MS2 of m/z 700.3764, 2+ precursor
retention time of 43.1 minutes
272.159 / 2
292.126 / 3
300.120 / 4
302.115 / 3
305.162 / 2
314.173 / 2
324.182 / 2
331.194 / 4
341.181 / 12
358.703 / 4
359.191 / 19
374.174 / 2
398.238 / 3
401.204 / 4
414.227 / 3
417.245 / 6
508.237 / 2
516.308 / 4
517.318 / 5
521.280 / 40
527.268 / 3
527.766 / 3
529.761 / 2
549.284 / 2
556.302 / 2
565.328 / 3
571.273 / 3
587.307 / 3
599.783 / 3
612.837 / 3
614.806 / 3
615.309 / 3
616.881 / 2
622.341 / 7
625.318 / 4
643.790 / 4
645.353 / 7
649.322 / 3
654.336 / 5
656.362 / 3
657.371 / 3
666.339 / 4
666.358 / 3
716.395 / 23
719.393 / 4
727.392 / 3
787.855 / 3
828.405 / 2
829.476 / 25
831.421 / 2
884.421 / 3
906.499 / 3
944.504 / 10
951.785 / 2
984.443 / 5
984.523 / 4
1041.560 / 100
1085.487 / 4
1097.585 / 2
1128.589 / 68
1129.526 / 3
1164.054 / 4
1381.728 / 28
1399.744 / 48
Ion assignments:
ion	m/z
b3	272.159
internal SPD	300.120
internal IAE	314.173
a4	331.194
b4-H2O	341.181
y6^2+	358.703
b4	359.191
y3	417.245
y4	516.308
y9^2+	521.280
b6	571.273
y11-NH3^2+	612.837
internal PDIAEV	625.318
y5	645.353
b7-H2O	666.339
y6	716.395
y7	829.476
b9	884.421
y8	944.504
y9	1041.560
y10	1128.589
precursor	1399.744
Possible peptides:
1. TGLSPDIAEVIER (near certain)
Modified residues: none; Calculated monoisotopic mass: 1398.7355 Da; Precursor error: +2.0 ppm; Bonds covered: 8 of 12; Species: Caulobacter vibrioides; Residues the ladder does not order: T1-L3, I11-R13

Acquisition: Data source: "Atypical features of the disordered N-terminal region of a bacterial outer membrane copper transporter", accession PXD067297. The sample was prepared from Caulobacter vibrioides NA1000. Conditions of this sample: strain: NA1000; medium: PYE. For digestion, trypsin was used. The mass spectrometer was timsTOF Pro.